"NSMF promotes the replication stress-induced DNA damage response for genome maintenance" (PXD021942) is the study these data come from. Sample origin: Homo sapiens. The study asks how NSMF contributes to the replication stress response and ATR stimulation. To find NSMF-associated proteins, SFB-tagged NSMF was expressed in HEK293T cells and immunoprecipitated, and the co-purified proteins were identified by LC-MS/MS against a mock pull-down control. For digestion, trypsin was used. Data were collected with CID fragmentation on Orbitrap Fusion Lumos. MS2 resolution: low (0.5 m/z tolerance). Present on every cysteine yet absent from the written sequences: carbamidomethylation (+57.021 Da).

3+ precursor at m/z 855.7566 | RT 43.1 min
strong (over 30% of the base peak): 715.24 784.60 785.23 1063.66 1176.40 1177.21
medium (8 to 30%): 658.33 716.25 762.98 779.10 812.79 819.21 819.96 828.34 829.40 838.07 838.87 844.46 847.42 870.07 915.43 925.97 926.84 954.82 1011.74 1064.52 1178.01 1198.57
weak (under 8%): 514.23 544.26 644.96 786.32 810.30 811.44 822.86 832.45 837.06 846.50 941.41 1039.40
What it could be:
1. VNPEPNVIHIMGCYILGNPNGEK | 90%
Modified residues: only the fixed ones; Molecular formula: C112H177N31O34S2; Calculated mass: 2564.2516 Da; Precursor mass error: -1.4 ppm; Share of listed intensity explained: 41%; Bond coverage: 8 of 22; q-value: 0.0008; Order not fixed by the main ion series: P3-E4, P5-Y14, P19-K23
Peak assignments:
ion	m/z
y5	544.26
y6	658.33
y7	715.24
y8	828.34
y9	941.41
y19++	1063.66
y21++	1176.40
y21+++	784.60
y22+++	822.86
b14++	812.79
b16++	925.97
b17++	954.82
b18++	1011.74
y8-H2O	810.30
b8-NH3	846.50
y7 iso1	716.25
y8 iso1	829.40